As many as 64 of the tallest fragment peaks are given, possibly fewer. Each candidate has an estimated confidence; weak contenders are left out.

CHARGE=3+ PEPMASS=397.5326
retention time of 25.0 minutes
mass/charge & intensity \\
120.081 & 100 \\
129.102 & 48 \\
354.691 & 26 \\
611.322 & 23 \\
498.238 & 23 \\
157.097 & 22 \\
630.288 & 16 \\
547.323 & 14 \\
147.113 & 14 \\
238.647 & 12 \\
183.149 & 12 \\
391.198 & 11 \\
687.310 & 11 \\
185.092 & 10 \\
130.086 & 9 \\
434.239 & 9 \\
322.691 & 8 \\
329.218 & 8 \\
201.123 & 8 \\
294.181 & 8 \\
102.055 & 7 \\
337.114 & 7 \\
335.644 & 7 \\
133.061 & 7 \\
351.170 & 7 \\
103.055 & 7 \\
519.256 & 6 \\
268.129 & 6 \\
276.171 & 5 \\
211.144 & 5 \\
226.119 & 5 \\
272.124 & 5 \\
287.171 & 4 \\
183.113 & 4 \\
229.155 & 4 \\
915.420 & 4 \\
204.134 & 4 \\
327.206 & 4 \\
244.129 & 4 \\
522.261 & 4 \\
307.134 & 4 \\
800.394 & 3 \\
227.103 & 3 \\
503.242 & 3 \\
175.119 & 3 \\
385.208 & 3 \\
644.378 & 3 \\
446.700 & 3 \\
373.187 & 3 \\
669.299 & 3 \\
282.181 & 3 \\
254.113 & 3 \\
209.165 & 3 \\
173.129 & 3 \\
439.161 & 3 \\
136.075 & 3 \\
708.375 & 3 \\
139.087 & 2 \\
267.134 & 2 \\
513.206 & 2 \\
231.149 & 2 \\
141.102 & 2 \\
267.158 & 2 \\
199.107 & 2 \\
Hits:
- NLYLGH(+57.02)SSDK (35%)
Neutral mass: 1189.576 Da
Labelled peaks:
| m/z | ion |
|---|---|
| 129.102 | y1-H2O |
| 630.288 | y5 |
| 147.113 | y1 |
| 391.198 | b3 |
| 687.310 | y6 |
| 130.086 | y1-NH3 |
| 335.644 | y6-NH3++ |
| 244.129 | y2-H2O |
| 307.134 | y5-NH3++ |
| 800.394 | y7 |
| 373.187 | b3-H2O |
| 669.299 | y6-H2O |
| 136.075 | Imm-Y |

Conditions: The peptides result from digestion with trypsin. The instrument used was Q Exactive HF-X.